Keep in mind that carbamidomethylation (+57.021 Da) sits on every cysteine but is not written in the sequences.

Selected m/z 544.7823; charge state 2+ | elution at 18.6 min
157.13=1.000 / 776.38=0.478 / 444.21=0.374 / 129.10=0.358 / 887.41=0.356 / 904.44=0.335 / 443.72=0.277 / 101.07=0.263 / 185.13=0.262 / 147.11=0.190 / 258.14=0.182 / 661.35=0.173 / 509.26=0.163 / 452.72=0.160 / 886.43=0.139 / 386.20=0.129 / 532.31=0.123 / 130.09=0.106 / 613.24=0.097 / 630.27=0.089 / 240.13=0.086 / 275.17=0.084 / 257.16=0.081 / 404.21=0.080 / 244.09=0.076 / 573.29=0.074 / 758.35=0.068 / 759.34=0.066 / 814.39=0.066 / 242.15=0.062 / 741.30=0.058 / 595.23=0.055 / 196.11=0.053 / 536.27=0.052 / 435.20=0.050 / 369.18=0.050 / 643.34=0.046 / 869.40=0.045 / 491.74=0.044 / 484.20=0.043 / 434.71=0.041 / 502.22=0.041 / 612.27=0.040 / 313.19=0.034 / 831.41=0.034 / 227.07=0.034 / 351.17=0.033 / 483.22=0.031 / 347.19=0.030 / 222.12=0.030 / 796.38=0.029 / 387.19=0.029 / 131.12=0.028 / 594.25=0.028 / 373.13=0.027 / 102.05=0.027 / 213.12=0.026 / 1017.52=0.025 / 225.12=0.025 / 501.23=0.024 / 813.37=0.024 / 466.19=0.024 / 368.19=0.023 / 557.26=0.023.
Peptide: ALQDEKEQK (very high)
Modified residues: none
Monoisotopic mass: 1087.5510 Da
Intensity explained: 82%
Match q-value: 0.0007
Species: Mus musculus
Residues the ladder does not order: none
Marked peaks:
157.13=1.000 = a2 / 776.38=0.478 = y6 / 444.21=0.374 = y7-NH3^2 / 129.10=0.358 = y1-H2O / 887.41=0.356 = y7-NH3 / 904.44=0.335 = y7 / 443.72=0.277 = y7-H2O^2 / 101.07=0.263 = Q immonium / 185.13=0.262 = b2 / 147.11=0.190 = y1 / 258.14=0.182 = y2-NH3 / 661.35=0.173 = y5 / 509.26=0.163 = y8^2 / 452.72=0.160 = y7^2 / 886.43=0.139 = y7-H2O / 386.20=0.129 = y3-H2O / 532.31=0.123 = y4 / 130.09=0.106 = y1-NH3 / 613.24=0.097 = n/a / 630.27=0.089 = n/a / 240.13=0.086 = n/a / 275.17=0.084 = y2 / 257.16=0.081 = y2-H2O / 404.21=0.080 = y3 / 244.09=0.076 = internal-QD / 573.29=0.074 = n/a / 758.35=0.068 = n/a / 759.34=0.066 = n/a / 814.39=0.066 = b7 / 242.15=0.062 = internal-LQ / 741.30=0.058 = n/a / 595.23=0.055 = n/a / 196.11=0.053 = n/a / 536.27=0.052 = precursor-NH3^2 / 435.20=0.050 = n/a / 369.18=0.050 = n/a / 643.34=0.046 = y5-H2O / 869.40=0.045 = n/a / 491.74=0.044 = n/a / 484.20=0.043 = n/a / 434.71=0.041 = n/a / 502.22=0.041 = internal-DEKE / 612.27=0.040 = n/a / 313.19=0.034 = b3 / 831.41=0.034 = n/a / 227.07=0.034 = n/a / 351.17=0.033 = n/a / 483.22=0.031 = n/a / 347.19=0.030 = n/a / 222.12=0.030 = n/a / 796.38=0.029 = b7-H2O / 387.19=0.029 = y3-NH3 / 131.12=0.028 = n/a / 594.25=0.028 = n/a / 373.13=0.027 = internal-QDE / 102.05=0.027 = E immonium / 213.12=0.026 = n/a / 1017.52=0.025 = y8 / 225.12=0.025 = n/a / 501.23=0.024 = internal-QDEK / 813.37=0.024 = n/a / 466.19=0.024 = n/a / 368.19=0.023 = n/a / 557.26=0.023 = b5.

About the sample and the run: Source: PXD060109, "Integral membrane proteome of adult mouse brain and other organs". The sample derives from Mus musculus. Sample details: genotype: wild type; material: kidney; extract: integral membrane fraction (carbonate-extracted); time: adult. Enzyme used for proteolysis: trypsin.